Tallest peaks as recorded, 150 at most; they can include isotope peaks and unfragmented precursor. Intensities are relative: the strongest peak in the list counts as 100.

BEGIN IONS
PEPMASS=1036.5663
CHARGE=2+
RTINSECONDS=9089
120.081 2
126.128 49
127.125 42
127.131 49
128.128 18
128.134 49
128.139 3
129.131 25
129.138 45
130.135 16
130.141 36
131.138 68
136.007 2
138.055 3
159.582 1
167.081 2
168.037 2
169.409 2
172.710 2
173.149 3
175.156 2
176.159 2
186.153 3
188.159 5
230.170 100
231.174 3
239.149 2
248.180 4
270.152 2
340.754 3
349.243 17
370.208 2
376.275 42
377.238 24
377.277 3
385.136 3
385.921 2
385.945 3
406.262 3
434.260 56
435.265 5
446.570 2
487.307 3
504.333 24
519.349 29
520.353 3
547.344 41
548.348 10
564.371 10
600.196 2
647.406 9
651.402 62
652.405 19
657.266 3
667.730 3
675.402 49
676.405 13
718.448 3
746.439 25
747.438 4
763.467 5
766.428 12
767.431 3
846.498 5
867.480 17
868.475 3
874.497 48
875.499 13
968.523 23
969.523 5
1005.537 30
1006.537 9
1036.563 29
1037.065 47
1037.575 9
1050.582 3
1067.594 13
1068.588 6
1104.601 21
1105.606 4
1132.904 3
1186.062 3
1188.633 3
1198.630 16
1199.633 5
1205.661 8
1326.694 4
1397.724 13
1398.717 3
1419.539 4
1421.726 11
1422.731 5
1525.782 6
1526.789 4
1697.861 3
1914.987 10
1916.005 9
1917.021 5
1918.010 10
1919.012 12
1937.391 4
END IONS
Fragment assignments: 376.28 y1 +K(+229.16), 504.33 y2 +Q, 651.40 y3 +F, 766.43 y4 +D, 867.48 y5 +T, 968.52 y6 +T, 1067.59 y7 +V, 1198.63 y8 +M, 1326.69 y9 +Q, 1397.72 y10 +A, 1525.78 y11 +Q, 377.24 b1 +(+229.16)-F, 434.26 b2 +G, 547.34 b3 +I, 675.40 b4 +Q, 746.44 b5 +A, 874.50 b6 +Q, 1005.54 b7 +M, 1104.60 b8 +V, 1205.66 b9 +T, 1421.73 b11 +TD, 487.31 y2-NH3, 1188.63 b9-NH3, 349.24 a1, 406.26 a2, 519.35 a3, 647.41 a4, 718.45 a5, 846.50 a6, 1036.56 parent++, 370.21 internal GIQA, 120.08 immonium F, 230.17 whole tag, 126.13 reporter, 127.13 reporter, 127.13 reporter, 128.13 reporter, 128.13 reporter, 128.14 reporter, 129.13 reporter, 129.14 reporter, 130.14 reporter, 130.14 reporter, 131.14 reporter, 231.17 whole tag iso1, 377.28 y1 iso1, 435.27 b2 iso1, 520.35 a3 iso1, 548.35 b3 iso1, 652.41 y3 iso1, 676.41 b4 iso1, 747.44 b5 iso1, 767.43 y4 iso1, 875.50 b6 iso1, 969.52 y6 iso1, 1006.54 b7 iso1, 1037.07 parent++ iso1, 1037.58 parent++ iso2, 1068.59 y7 iso1, 1105.61 b8 iso1, 1199.63 y8 iso1, 1398.72 y10 iso1, 1422.73 b11 iso1, 1526.79 y11 iso1
Putative peptide: (+229.16)-FGIQAQMVTTDFQK(+229.16) [99%]
Modified residues: a TMT 6/10/11-plex tag on the N-terminus and a TMT 6/10/11-plex tag on K14
Matched intensity: 90%
Protein: Proteasome subunit beta type-3 (PSMB3, P49720)
Protein's organism: Homo sapiens
Measured neutral mass: 2071.118 Da
Order taken from the database: none

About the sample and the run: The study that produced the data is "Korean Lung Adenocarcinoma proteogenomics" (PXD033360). The sample was prepared from Homo sapiens. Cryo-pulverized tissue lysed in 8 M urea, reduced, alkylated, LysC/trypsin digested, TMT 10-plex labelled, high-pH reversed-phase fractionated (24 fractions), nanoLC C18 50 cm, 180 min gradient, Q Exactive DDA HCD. The digestion used trypsin. Acquisition: HCD on Q Exactive.